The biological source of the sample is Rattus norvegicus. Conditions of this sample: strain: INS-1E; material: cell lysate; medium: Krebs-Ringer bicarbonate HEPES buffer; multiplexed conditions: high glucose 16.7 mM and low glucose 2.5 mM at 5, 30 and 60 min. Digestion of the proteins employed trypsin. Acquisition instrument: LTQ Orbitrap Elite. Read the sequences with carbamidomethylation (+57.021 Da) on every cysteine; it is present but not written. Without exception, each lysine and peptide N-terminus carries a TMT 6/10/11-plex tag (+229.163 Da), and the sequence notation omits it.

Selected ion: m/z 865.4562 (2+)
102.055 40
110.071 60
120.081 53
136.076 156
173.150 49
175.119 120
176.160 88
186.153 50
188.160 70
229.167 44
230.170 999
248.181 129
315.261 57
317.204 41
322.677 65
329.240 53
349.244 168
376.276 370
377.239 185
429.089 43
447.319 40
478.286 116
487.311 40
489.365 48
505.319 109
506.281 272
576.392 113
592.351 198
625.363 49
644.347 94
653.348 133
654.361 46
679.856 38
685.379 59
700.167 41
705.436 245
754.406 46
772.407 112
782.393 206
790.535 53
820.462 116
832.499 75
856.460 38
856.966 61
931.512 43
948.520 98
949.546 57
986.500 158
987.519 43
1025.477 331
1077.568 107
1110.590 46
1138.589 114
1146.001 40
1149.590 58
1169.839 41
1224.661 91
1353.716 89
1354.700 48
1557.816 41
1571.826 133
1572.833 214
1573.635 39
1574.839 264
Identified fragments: whole tag 230.170, y1 376.276, b6 1025.477, b2 506.281, y4 705.436, b4 782.393, y3 592.351, b1 377.239, a1 349.244, b3 653.348, a2 478.286, y5 820.462, y2 505.319, y7 1077.568, y6 948.520, immonium F 120.081, immonium E 102.055, y2-H2O 487.311
Best match: FEFEQDLSEK [99%]
PTMs: only the fixed ones | Formula: C73[13C]8H122N14[15N]2O25 | Theoretical neutral mass: 1728.8976 Da | Bond coverage: 9 of 9 | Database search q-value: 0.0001 | Taxon: Rattus norvegicus | Measured neutral mass: 1728.898 Da | Order not fixed by the main ion series: none